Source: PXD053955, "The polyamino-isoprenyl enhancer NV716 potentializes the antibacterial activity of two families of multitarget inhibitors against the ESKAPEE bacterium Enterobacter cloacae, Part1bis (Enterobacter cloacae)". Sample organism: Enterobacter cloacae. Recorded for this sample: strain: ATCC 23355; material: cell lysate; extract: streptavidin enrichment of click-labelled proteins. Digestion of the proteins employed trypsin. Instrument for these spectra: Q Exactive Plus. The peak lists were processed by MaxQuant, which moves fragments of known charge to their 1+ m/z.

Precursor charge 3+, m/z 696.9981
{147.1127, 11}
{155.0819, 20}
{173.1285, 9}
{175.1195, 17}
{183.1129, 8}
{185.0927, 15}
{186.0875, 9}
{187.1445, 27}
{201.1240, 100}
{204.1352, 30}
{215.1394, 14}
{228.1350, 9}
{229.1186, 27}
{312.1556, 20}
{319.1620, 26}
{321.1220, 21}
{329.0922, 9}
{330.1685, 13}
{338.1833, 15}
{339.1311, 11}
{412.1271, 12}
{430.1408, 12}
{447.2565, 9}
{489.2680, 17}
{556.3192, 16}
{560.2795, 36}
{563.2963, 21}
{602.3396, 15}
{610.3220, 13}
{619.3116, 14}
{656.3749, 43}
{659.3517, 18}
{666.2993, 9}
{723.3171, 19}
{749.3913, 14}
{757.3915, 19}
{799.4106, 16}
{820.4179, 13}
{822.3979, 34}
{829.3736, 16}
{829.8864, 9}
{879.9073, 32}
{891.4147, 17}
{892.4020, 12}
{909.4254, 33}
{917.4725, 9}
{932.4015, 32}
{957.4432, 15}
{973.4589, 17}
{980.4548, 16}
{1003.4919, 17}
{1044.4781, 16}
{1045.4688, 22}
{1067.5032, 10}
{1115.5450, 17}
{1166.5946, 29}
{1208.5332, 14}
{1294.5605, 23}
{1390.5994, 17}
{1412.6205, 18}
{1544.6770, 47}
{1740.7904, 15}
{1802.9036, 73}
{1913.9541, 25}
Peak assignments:
| m/z | ion |
|---|---|
| 147.1127 | y1 |
| 204.1352 | y2 |
| 319.1620 | y3 |
| 489.2680 | y5 |
| 602.3396 | y6 |
| 749.3913 | y7 |
| 820.4179 | y8 |
| 980.4548 | y9 |
| 1067.5032 | y10 |
| 666.2993 | b7 |
| 723.3171 | b8 |
| 822.3979 | b9 |
| 909.4254 | b10 |
| 829.3736 | b17^2 |
| 1003.4919 | y10-CH4SO |
| 957.4432 | y19-NH3^2 |
| 891.4147 | b10-H2O |
| 892.4020 | b10-NH3 |
Possible peptides:
1) SAGNHAQGVSLSC[Carbamidomethyl]AM[Oxidation]LGIDGK - 0.99
Modified residues: carbamidomethylation on C13 and oxidation on M15; Precursor error: -0.2 ppm; Precursor neutral mass: 2087.972 Da; Specificity: one end was not made by the enzyme; Order taken from the database: S1-Q7